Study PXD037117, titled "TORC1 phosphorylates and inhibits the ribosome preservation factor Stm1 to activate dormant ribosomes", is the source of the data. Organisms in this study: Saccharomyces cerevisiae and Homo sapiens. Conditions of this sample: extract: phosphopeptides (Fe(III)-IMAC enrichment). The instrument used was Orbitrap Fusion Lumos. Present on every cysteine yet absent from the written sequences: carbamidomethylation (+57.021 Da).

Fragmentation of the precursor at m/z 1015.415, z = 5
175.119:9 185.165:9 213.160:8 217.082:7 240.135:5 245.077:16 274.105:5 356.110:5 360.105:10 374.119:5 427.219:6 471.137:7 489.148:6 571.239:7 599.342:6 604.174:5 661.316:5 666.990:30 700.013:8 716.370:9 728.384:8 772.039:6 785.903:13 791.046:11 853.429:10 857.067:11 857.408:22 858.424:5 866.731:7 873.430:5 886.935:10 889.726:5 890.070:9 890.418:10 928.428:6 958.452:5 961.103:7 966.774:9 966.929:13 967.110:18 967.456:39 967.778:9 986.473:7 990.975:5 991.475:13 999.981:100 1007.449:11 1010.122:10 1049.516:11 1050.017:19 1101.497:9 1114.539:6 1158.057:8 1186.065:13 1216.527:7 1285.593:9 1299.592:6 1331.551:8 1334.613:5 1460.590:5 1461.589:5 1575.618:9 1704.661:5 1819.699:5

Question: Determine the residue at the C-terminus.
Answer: Arginine [R].

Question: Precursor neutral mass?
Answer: 5072.039 Da, from (m/z − 1.00728) × 5.

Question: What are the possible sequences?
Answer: VLEKEEEEDDDEDEDEEDDVS[+79.9663]EGSEVPESDRPAGAQHHQLNGER (confidence 0.90); VLEKEEEEDDDEDEDEEDDVSEGS[+79.9663]EVPESDRPAGAQHHQLNGER (confidence 0.10)
The doubt is over which residue is modified.

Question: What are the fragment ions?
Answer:
- 999.981: y18 2+
- 666.990: y18 3+
- 1050.017: y19 2+ 13C
- 245.077: internal ED
- 991.475: y18-NH3 2+
- 785.903: y14 2+
- 1186.065: y22 2+
- 1049.516: y19 2+
- 791.046: y22 3+
- 890.418: y24 3+ 13C2
- 360.105: internal EDD
- 886.935: y16 2+
- 853.429: y7
- 716.370: y6
- 890.070: y24 3+ 13C
- 185.165: a2
- 1575.618: b13
- 175.119: y1
- 1101.497: b9
- 1331.551: b11
- 213.160: b2
- 700.013: y19 3+
- 728.384: b6
- 217.082: internal SE
- 1216.527: b10
- 986.473: b8
- 772.039: y21 3+
- 427.219: y7 2+
- 489.148: internal EEDD
- 599.342: b5
- 1704.661: b14
- 356.110: internal EED-H2O
- 1461.589: b12 13C
- 1819.699: b15
- 1460.590: b12
- 374.119: internal EED
- 274.105: internal EGS
- 990.975: y18-H2O 2+
- 889.726: y24 3+

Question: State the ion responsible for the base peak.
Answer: Peak m/z 999.981 -> y18 2+: the last 18 residues (PESDRPAGAQHHQLNGER), charge 2+.

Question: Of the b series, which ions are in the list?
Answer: b2, b5, b6, b8, b9, b10, b11, b12, b13, b14 and b15.